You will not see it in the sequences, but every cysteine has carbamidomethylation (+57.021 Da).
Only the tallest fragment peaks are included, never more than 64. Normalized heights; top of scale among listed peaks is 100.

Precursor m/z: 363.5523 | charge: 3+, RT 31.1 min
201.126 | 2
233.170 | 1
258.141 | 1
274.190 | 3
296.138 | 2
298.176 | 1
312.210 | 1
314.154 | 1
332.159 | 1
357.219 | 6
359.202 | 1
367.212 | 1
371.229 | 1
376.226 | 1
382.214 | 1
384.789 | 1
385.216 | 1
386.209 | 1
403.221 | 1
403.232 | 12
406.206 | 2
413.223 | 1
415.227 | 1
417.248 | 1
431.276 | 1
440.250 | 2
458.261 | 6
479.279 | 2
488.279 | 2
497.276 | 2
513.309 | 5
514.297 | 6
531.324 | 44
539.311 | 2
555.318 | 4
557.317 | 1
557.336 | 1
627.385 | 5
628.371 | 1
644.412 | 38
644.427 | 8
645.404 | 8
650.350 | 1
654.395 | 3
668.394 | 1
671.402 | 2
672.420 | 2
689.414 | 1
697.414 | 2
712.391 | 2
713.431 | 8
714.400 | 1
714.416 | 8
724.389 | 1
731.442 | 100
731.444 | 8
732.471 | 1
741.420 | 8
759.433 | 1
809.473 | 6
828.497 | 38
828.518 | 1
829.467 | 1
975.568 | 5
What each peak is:
* 201.13 = int. SI
* 274.19 = y2
* 298.18 = int. PSI
* 357.22 = y6-H2O++
* 371.23 = int. IKE
* 385.22 = y3-H2O
* 386.21 = y3-NH3
* 403.23 = y3
* 458.26 = int. SIKE
* 479.28 = y8-H2O++
* 488.28 = y8++
* 513.31 = y4-H2O
* 514.30 = y4-NH3
* 531.32 = y4
* 555.32 = int. PSIKE
* 627.39 = y5-NH3
* 644.41 = y5
* 713.43 = y6-H2O
* 714.42 = y6-NH3
* 731.44 = y6
* 828.50 = y7
* 975.57 = y8
Top candidate: IFPSIKEVR (99%)
PTMs: none
Share of listed intensity explained: 76%
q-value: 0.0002
Residues the ladder does not order: V8-R9

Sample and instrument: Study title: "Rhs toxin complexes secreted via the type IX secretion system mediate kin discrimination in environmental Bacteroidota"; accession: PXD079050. The sample under study is from Chryseobacterium nematophagum. The study asks how Rhs toxin complexes (RtnA, RtnB, RtnC) of Chryseobacterium nematophagum are secreted and whether secretion depends on the type IX secretion system. Culture supernatant proteins (secretomes) from wild type and a T9SS mutant were compared by label-free proteomics, three replicates each. Sample conditions: material: culture supernatant (secreted proteins); genotype: wild type; time: overnight culture; extract: TCA precipitation. The proteins were cleaved with trypsin. Which instrument? timsTOF HT.